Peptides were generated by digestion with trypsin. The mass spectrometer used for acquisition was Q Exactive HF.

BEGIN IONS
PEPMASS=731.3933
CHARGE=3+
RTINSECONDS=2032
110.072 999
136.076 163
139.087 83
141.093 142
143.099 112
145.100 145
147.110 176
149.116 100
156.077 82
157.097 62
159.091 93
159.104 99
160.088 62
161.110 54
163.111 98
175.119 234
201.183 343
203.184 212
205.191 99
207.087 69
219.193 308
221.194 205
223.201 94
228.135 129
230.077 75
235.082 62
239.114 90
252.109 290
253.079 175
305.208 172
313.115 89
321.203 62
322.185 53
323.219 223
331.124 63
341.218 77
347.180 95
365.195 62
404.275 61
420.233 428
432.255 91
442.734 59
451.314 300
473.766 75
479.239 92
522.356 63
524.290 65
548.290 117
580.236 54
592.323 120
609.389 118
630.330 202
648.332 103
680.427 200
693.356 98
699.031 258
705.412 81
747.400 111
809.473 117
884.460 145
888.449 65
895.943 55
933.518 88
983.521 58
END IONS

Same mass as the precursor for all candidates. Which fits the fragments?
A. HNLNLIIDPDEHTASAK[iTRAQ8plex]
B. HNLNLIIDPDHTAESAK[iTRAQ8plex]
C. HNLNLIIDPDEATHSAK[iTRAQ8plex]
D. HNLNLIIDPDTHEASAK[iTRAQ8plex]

Option D. Looking at matched b and y ions, we get 12 for A, 12 for B, 11 for C and 14 for D.

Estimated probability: 99%
What each peak is: 451.314 (y1), 522.356 (y2), 609.389 (y3), 680.427 (y4), 809.473 (y5), 473.766 (y6++), 524.290 (y7++), 630.330 (y9++), 252.109 (b2), 365.195 (b3), 479.239 (b4), 592.323 (b5), 705.412 (b6), 933.518 (b8), 235.082 (b2-NH3), 347.180 (b3-H2O), 341.218 (internal-LNL), 580.236 (internal-PDTHE), 110.072 (immonium H)